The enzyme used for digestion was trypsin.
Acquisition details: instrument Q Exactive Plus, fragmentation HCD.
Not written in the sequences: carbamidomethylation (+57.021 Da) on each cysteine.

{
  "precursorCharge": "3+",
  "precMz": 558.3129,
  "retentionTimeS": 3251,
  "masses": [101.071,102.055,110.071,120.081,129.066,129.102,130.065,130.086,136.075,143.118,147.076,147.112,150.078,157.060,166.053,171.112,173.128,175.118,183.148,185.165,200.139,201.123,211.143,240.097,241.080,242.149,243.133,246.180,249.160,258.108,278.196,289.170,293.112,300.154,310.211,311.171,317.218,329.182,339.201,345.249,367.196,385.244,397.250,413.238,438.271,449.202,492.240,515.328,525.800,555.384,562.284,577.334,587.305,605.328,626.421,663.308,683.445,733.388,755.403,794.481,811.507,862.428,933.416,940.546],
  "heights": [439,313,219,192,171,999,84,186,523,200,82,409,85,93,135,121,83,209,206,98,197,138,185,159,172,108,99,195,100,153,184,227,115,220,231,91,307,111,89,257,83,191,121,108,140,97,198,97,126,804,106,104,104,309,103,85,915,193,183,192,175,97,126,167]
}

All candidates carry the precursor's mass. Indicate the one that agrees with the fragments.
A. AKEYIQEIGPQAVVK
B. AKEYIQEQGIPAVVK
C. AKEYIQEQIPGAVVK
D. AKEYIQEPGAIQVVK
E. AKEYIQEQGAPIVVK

Answer: E, AKEYIQEQGAPIVVK. b and y ions matched in the spectrum: 13 for A, 15 for B, 14 for C, 13 for D and 17 for E.

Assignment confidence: very strong, 99%
Peak annotations: 101.071 [Q immonium], 102.055 [E immonium], 129.066 [internal GA], 129.102 [y1-H2O], 130.086 [y1-NH3], 136.075 [Y immonium], 147.112 [y1], 173.128 [y3^2], 183.148 [internal PI-CO], 200.139 [b2], 211.143 [internal PI], 240.097 [internal QE-H2O], 242.149 [internal IQ], 246.180 [y2], 258.108 [internal QE], 278.196 [y5^2], 293.112 [internal EY], 310.211 [internal PIV], 311.171 [b3-H2O], 329.182 [b3], 339.201 [internal GAPI], 345.249 [y3], 367.196 [b6^2], 492.240 [b4], 525.800 [y10-H2O^2], 555.384 [y5], 577.334 [a5], 605.328 [b5], 626.421 [y6], 683.445 [y7], 733.388 [b6], 755.403 [b14-NH3^2], 794.481 [y8-NH3], 811.507 [y8], 862.428 [b7], 940.546 [y9]